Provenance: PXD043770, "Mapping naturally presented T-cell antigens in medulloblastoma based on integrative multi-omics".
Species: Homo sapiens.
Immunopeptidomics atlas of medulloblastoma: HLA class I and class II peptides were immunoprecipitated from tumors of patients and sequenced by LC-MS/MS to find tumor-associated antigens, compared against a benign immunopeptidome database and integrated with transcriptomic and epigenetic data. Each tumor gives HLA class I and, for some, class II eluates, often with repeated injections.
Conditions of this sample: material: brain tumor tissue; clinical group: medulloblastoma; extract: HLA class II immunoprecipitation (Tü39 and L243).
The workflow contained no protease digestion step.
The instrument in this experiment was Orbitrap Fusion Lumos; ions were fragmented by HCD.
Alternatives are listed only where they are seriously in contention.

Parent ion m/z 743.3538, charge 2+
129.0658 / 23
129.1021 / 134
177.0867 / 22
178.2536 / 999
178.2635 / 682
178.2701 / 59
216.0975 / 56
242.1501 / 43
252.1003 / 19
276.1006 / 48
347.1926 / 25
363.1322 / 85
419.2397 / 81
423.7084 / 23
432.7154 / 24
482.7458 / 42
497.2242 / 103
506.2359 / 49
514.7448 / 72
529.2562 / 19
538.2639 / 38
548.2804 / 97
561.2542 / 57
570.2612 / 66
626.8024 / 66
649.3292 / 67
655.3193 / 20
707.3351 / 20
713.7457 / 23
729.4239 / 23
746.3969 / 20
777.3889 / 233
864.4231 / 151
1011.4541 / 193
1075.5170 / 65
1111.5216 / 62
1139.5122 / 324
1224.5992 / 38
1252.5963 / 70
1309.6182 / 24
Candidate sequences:
- RYVETQSM[Oxidation]QIGAS (secure)
Modifications: oxidation on M8 | Molecular formula: C61H100N18O23S | Theoretical neutral mass: 1484.6929 Da | Backbone bonds with an ion: 9 of 12 | Source protein: Reelin (RELN, P78509) | Precursor neutral mass: 1484.693 Da | Order taken from the database: R1-V3, A12-S13
What each peak is:
129.0658 / 23 (internal-GA)
129.1021 / 134 (?)
177.0867 / 22 (y2)
178.2536 / 999 (?)
178.2635 / 682 (?)
178.2701 / 59 (?)
216.0975 / 56 (y3-H2O)
242.1501 / 43 (internal-QI)
252.1003 / 19 (?)
276.1006 / 48 (internal-M[Oxidation]Q)
347.1926 / 25 (y4)
363.1322 / 85 (internal-QSM[Oxidation])
419.2397 / 81 (b3)
423.7084 / 23 (b7-H2O^2)
432.7154 / 24 (b7^2)
482.7458 / 42 (?)
497.2242 / 103 (b8-H2O^2)
506.2359 / 49 (b8^2)
514.7448 / 72 (?)
529.2562 / 19 (?)
538.2639 / 38 (?)
548.2804 / 97 (b4)
561.2542 / 57 (b9-H2O^2)
570.2612 / 66 (b9^2)
626.8024 / 66 (b10^2)
649.3292 / 67 (b5)
655.3193 / 20 (b11^2)
707.3351 / 20 (?)
713.7457 / 23 (?)
729.4239 / 23 (?)
746.3969 / 20 (?)
777.3889 / 233 (b6)
864.4231 / 151 (b7)
1011.4541 / 193 (b8)
1075.5170 / 65 (b9-CH4SO)
1111.5216 / 62 (a9)
1139.5122 / 324 (b9)
1224.5992 / 38 (a10)
1252.5963 / 70 (b10)
1309.6182 / 24 (b11)